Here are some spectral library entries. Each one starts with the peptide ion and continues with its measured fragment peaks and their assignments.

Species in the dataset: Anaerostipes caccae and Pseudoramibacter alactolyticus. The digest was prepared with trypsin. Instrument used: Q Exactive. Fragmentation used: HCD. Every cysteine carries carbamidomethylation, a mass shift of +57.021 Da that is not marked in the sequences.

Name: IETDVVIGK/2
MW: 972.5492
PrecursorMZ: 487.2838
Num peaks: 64
69.07 4
70.07 9
72.08 14 imm V
73.03 9
74.06 3 imm T
75.06 2
84.04 5 imm E-H2O
84.08 7 imm K-NH3
86.06 2
86.10 100 imm L/I
87.04 23
87.06 2
88.04 2 imm D
89.06 41
100.04 12
101.07 5
102.06 7 imm E
103.04 3
104.05 3
110.07 4
117.07 9
129.10 12 y1-H2O
130.09 3 y1-NH3
131.07 7
133.09 44
136.08 3
141.10 2
143.12 2
147.11 5 y1
157.13 2
175.10 6
175.12 3
177.11 17
183.11 2
185.16 2
186.12 2 y2-H2O
195.12 2
201.12 4
204.13 11 y2
215.14 30 a2
217.08 2 int(TD)
217.14 7
219.12 4
221.14 2
239.15 3
243.13 14 b2
272.17 7
283.18 3
316.15 11 int(TDV)
317.22 14 y3
327.20 5
371.23 13
410.24 3
415.22 8 int(TDVV)
416.29 6 y4
427.18 3
445.19 2 int(ETDV)
515.35 2 y5
544.26 3
614.35 2
630.38 3 y6
731.43 15 y7
842.45 4 y8-H2O
860.47 9 y8
Conf.: high, 99%

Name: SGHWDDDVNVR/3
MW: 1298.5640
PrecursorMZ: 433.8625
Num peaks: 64
101.07 4
110.07 35 imm H
112.09 3 imm R-NH3
115.09 3
116.07 3
127.09 6
129.10 21
130.07 14
130.09 5
136.08 20
138.07 4
141.10 7
143.12 9
145.10 5
147.11 9
152.07 8
157.13 20
158.09 7 y1-NH3
159.09 5 imm W
169.10 5
173.09 4
173.13 11
175.12 37 y1
185.13 9
186.12 25 int(VN-CO)
187.11 7
193.10 3
195.09 8 int(GH)
201.12 4
214.12 10 int(VN)
226.12 4
231.06 3 int(DD)
251.10 4
257.16 5 y2-NH3
261.16 11
264.11 10 b3-H2O
274.19 24 y2
282.09 3
282.12 37 b3
284.17 4
309.11 4
349.23 9
349.63 3 b6^2
354.18 4
371.20 15 y3-NH3
374.24 5
388.23 100 y3
399.20 13
407.14 3 b7^2
440.20 6 a4
468.20 6 b4
487.30 24 y4
503.28 4
583.23 10 b5
587.34 3
602.33 10 y5
669.23 10
680.24 3 b6-H2O
682.34 10
695.35 4
698.25 13 b6
753.38 8
795.26 7 b7-H2O
813.28 36 b7
Conf.: high, 99%

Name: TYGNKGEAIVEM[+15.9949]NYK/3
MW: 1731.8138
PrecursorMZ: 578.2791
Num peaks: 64
127.09 5
129.10 15 y1-H2O
130.09 4 y1-NH3
136.08 13 imm Y
141.10 6
145.10 7
147.11 5 y1
152.07 3
157.13 4
169.10 7
173.09 6
175.12 4
183.15 3
186.12 63
201.12 4
211.14 6
214.12 26
223.15 4
226.12 6
229.12 4
237.10 3
237.12 48 a2
251.15 7
253.12 7
265.12 5 b2
283.14 4
297.15 11 int(KGE-H2O)
310.18 5 y2
315.17 8 int(KGE)
327.21 5
357.12 4
368.19 5
386.20 3 int(KGEA)
463.30 4
500.24 3
538.33 3
555.27 3
555.36 12
557.27 12
571.26 6 y4
636.31 3
642.40 17
682.29 4 y5-H2O
684.30 8
700.29 15 y5
713.43 9
720.32 3
735.37 8 y6-CH4SO
770.45 61
783.37 10
785.38 3
799.37 18 y6
800.36 6
821.37 21 b8
822.39 7
837.37 5
841.49 49
934.46 6 b9
942.54 100
983.49 3 y8
1041.52 5
1051.58 4
1153.54 3
1169.56 7 y10
Conf.: high, 99%

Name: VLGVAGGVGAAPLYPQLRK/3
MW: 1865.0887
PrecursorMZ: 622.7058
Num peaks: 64
129.10 16 y1-H2O
136.08 6 imm Y
147.11 5 y1
157.10 5 int(GV)
183.15 4 int(PL-CO)
185.17 41 a2
187.14 37
204.13 12
211.14 5 int(PL)
213.16 23 b2
215.14 13
228.13 6 int(GVA)
242.15 4 int(QL)
257.16 8
270.18 31 b3
285.16 5 int(GVAG)
314.18 8
315.17 11
333.18 12
341.25 11
342.18 11
368.19 5
385.22 9
413.21 7
443.23 10
444.21 21
456.25 5
461.24 18
466.24 5
484.25 4
507.81 21 y8^2
513.31 6
543.33 5 y9^2
574.32 20
586.72 6
595.73 12
607.36 9 y11^2
641.41 42 y5
645.28 6
646.27 5
652.27 6
675.37 22
693.79 6
702.80 72
713.91 7 y14^2
749.43 14 y15^2
768.30 6
768.83 5
804.47 17 y6
809.32 6
819.34 4
822.44 14
827.47 12 y17^2
832.84 21
886.52 10
917.56 6 y7
946.38 4
997.59 4 y8-NH3
1014.61 100 y8
1061.41 6
1085.64 26 y9
1156.68 9 y10
1190.47 8
1213.71 30 y11
Conf.: high, 99%